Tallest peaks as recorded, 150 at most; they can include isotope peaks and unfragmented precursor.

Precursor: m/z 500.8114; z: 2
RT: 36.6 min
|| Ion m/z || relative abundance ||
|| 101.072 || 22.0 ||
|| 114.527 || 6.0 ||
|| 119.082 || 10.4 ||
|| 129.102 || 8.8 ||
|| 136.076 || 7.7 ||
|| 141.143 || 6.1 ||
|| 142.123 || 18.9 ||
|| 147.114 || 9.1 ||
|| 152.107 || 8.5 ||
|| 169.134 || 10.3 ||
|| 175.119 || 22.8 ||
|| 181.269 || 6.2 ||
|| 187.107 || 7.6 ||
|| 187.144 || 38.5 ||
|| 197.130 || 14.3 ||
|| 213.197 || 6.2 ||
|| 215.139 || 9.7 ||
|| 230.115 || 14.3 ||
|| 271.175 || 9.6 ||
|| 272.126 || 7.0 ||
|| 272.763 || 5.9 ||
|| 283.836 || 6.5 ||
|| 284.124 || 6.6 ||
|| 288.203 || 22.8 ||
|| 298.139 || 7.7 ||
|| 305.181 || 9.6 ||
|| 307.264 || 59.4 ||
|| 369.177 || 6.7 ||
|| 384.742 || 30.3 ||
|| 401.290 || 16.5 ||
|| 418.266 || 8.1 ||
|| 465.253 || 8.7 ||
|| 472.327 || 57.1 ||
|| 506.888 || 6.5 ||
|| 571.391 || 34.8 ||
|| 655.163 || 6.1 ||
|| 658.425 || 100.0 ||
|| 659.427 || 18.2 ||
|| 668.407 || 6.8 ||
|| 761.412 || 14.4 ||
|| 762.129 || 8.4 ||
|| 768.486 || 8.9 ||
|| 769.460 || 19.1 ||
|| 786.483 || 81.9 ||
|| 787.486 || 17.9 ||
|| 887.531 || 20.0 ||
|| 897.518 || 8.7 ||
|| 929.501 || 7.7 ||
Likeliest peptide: LTQSVAILR
How sure: 99%
Modifications: none; Chemical formula: C44H81N13O13; Monoisotopic mass: 999.6077 Da; Error: +0.6 ppm; Share of listed intensity explained: 66%; Neutral mass: 999.608 Da; Residues the ladder does not order: none
Annotated peaks: Imm-Q (101.072), y1 (175.119), internal SV (187.107), a2 (187.144), b2-18 (197.130), b2 (215.139), internal TQ (230.115), y2-17 (271.175), y2 (288.203), y7-18^2 (384.742), y3 (401.290), y4 (472.327), y5 (571.391), y6 (658.425), y6+i (659.427), y7-17 (769.460), y7 (786.483), y7+i (787.486), y8 (887.531)

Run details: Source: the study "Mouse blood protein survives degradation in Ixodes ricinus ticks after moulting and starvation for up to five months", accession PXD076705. The sample was taken from Ixodes ricinus. The study asks whether mouse blood proteins taken up by Ixodes ricinus larvae persist through moulting into nymphs and during later starvation, which is relevant to alpha-Gal sensitisation by ticks. Larvae were fed on mice and moulted into nymphs, and pooled nymphs were analysed at 0, 10 and 20 weeks of starvation. Unfed larvae served as the negative control. Experimental condition: material: whole tick protein extract (pooled ticks). Proteins were digested with trypsin. Instrument: Q Exactive HF; fragmentation: HCD.